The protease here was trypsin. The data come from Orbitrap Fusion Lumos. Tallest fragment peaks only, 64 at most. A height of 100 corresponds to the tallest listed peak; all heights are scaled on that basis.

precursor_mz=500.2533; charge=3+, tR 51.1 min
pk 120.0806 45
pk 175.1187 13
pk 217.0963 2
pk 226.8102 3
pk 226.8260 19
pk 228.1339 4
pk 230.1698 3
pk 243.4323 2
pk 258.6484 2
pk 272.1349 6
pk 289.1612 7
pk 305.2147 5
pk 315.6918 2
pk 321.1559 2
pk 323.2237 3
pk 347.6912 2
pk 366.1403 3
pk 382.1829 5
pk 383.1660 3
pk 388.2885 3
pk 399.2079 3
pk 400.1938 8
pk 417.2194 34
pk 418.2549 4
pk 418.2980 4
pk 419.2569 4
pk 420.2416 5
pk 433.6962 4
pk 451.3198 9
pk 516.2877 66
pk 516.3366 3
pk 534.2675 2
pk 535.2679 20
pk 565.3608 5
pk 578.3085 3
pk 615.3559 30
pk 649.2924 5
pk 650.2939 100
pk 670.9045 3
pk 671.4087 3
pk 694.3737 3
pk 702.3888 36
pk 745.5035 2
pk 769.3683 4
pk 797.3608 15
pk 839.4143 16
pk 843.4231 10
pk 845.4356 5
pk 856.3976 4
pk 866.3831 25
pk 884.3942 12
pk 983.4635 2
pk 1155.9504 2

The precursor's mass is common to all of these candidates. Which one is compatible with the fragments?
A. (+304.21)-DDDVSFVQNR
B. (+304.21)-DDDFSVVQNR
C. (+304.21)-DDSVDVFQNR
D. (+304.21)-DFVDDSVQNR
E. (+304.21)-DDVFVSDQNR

Which one? B, (+304.21)-DDDFSVVQNR.

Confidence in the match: 0.99
Peak assignments:
120.0806: immonium F
175.1187: y1
228.1339: VQ internal
258.6484: y4^2
272.1349: y2-NH3
289.1612: y2
305.2147: intact tag
399.2079: y3-H2O
400.1938: y3-NH3
417.2194: y3
420.2416: b1
516.2877: y4
535.2679: b2
615.3559: y5
650.2939: b3
702.3888: y6
769.3683: a4
797.3608: b4
856.3976: a5
866.3831: b5-H2O
884.3942: b5
983.4635: b6